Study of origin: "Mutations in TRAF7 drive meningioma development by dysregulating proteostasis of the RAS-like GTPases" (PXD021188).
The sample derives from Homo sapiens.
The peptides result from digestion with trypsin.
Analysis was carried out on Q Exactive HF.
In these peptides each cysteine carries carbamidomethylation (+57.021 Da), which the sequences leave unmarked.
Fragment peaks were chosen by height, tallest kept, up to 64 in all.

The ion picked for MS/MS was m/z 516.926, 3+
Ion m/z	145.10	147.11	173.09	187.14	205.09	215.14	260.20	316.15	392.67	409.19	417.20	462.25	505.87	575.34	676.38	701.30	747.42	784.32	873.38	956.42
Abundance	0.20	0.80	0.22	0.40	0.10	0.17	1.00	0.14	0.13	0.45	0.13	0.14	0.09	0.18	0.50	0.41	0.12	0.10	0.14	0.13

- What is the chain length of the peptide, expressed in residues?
  It has 13 residues.

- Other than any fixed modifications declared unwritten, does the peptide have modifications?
  No.

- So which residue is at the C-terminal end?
  K, lysine.

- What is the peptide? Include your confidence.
  HRDYETATLSDIK (0.99)

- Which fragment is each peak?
  y2: 260.20
y1: 147.11
y6: 676.38
b3: 409.19
b5: 701.30
internal TL-CO: 187.14
internal TA: 173.09
internal TA-CO: 145.10
y5: 575.34
internal TL: 215.14
y4: 462.25
b7: 873.38
internal LSD: 316.15
b6-H2O²⁺: 392.67
b8-H2O: 956.42
y7: 747.42
b6-H2O: 784.32